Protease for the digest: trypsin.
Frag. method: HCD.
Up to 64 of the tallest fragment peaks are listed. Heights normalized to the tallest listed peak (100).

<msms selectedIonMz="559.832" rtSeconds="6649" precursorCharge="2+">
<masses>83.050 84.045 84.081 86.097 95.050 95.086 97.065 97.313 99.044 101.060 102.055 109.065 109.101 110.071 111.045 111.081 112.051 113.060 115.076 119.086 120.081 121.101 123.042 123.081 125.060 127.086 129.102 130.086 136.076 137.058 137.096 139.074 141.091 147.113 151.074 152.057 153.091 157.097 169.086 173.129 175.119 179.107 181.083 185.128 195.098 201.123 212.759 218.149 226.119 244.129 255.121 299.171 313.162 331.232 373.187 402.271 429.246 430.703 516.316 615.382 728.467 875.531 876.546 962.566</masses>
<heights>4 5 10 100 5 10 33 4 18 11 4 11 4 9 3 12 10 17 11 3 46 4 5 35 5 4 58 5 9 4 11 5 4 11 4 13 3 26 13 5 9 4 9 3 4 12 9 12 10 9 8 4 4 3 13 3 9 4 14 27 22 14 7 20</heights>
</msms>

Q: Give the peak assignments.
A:
mz,ion
147.113,y1 +K
218.149,y2 +A
331.232,y3 +L
402.271,y4 +A
516.316,y5 +N
615.382,y6 +V
728.467,y7 +L
875.531,y8 +F
962.566,y9 +S
157.097,b1 +[Carbamyl]-L
244.129,b2 +S
130.086,y1-NH3
201.123,y2-NH3
226.119,b2-H2O
373.187,b3-H2O
129.102,a1
185.128,int. AL
299.171,int. NAL
84.081,imm. K-NH3
86.097,imm. L/I
120.081,imm. F

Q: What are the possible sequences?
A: [Carbamyl]-LSFLVNALAK (0.99)

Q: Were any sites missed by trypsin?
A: No, none.

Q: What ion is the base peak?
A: You are looking at imm. L/I at m/z 86.097, which corresponds to the immonium ion of leucine or isoleucine.

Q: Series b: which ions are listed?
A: b1 and b2.